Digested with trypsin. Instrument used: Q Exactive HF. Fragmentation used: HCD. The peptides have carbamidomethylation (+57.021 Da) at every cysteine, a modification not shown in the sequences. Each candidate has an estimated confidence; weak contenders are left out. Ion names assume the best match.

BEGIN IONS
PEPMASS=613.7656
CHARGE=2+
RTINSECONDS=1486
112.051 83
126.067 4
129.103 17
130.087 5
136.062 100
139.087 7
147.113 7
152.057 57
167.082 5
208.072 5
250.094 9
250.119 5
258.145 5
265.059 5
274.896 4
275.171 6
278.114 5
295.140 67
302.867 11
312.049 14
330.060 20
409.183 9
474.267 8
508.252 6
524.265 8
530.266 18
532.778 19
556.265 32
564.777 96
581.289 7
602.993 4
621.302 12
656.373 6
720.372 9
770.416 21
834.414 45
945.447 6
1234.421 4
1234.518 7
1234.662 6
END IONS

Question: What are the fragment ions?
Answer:
147.11 y1
275.17 y2
474.27 y4
621.30 y5
720.37 y6
834.41 y7
530.27 y9++
265.06 b2
129.10 y1-H2O
130.09 y1-NH3
258.15 y2-NH3
656.37 y6-CH4SO
770.42 y7-CH4SO
945.45 y8-NH3
167.08 b2-H3PO4
295.14 b3-H3PO4
409.18 b4-H3PO4
508.25 b5-H3PO4
564.78 prec-H3PO4++

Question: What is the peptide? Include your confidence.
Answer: {"S[Phospho]PQNVM[Oxidation]AQQK": "99%"}

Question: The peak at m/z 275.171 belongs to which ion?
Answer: The ion observed at m/z 275.171 is y2. It represents the last 2 residues (QK), charge 1+.

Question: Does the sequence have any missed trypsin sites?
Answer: Zero missed sites.